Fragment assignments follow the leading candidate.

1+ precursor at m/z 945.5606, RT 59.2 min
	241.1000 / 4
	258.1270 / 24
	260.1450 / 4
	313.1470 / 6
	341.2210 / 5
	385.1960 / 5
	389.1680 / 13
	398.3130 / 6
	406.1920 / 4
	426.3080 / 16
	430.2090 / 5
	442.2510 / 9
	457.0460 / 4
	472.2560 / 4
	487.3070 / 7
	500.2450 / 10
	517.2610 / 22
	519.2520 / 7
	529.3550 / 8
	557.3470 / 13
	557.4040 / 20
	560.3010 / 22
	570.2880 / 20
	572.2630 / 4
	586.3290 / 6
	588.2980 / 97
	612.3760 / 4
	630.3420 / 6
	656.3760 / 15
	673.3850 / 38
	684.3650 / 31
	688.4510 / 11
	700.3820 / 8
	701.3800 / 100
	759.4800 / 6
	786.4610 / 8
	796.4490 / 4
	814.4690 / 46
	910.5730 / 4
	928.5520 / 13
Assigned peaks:
ion	m/z
y5	557.4040
y6 +M	688.4510
y7 +A	759.4800
b2 +WA	258.1270
b3 +M	389.1680
b4 +K	517.2610
b5 +A	588.2980
b6 +L	701.3800
b7 +L	814.4690
b4-17	500.2450
b5-18	570.2880
b6-17	684.3650
b7-18	796.4490
a5	560.3010
a6	673.3850
a7	786.4610
precursor-17	928.5520
MK internal	260.1450
KALL internal	426.3080
Likeliest peptide: WAMKALLI
P(correct): 0.99
Modified residues: none | Chemical formula: C46H76N10O9S | Calculated monoisotopic mass: 944.5517 Da | Precursor error: +1.7 ppm | Share of listed intensity explained: 79% | Backbone bonds with an ion: 7 of 7 | Source protein: Phosphatidylserine synthase 1 (PTDSS1, P48651) | Protein positions: 176-183 | Organism: Homo sapiens | Neutral mass: 944.553 Da | Residues the ladder does not order: none

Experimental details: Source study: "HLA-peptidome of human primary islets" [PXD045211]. Biological source: Homo sapiens. Sample conditions: material: pancreatic islets; clinical group: non-diabetic donor; treatment: none (untreated); extract: HLA class I-bound peptides (W6/32 immunoprecipitation). The peptides were measured without protease digestion. MS/MS acquired on timsTOF SCP.